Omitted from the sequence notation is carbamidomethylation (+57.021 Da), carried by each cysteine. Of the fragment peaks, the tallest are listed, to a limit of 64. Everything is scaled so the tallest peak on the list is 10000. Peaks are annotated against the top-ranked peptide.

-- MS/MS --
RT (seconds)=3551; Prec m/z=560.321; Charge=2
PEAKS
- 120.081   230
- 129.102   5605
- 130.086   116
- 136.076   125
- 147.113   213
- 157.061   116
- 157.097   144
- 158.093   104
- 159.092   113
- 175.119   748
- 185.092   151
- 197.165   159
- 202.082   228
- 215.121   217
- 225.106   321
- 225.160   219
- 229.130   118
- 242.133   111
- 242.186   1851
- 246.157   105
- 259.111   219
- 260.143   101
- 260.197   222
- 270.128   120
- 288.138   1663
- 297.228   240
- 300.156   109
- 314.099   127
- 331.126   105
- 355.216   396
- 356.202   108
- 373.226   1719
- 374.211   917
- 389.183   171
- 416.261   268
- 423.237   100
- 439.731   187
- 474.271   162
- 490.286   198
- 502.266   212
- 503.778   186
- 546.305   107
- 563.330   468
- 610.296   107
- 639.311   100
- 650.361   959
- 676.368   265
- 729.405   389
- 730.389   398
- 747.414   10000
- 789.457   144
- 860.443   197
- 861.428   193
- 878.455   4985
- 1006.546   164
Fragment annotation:
- 175.119: y1
- 246.157: y2
- 416.261: y4
- 563.330: y5
- 650.361: y6
- 747.414: y7
- 374.211: y7 2+
- 878.455: y8
- 439.731: y8 2+
- 1006.546: y9
- 503.778: y9 2+
- 242.186: b2
- 373.226: b3
- 158.093: y1-NH3
- 229.130: y2-NH3
- 546.305: y5-NH3
- 729.405: y7-H2O
- 730.389: y7-NH3
- 860.443: y8-H2O
- 861.428: y8-NH3
- 225.160: b2-NH3
- 355.216: b3-H2O
- 356.202: b3-NH3
- 157.097: int. PS-CO
- 185.092: int. PS
- 260.143: int. KM
- 389.183: int. PSFG
- 502.266: int. PSFGL
- 120.081: imm. F
Proposed peptide: LKMPSFGLAR (99%)
Modifications: none | Molecular formula: C51H86N14O12S | Source protein: Periaxin (PRX, Q9BXM0) | Protein positions: 1061-1070 | Protein's organism: Homo sapiens | Stretches of unproven order: G7-L8

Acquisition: The sample was taken from Homo sapiens. Experimental condition: clinical group: histologically normal; time: adult; material: spinal cord; extract: basic reversed-phase peptide fractionation; method: basic reversed-phase fractionation, LTQ Orbitrap Elite; fraction: 04. Protein digestion was performed with trypsin. Fragmentation method: HCD.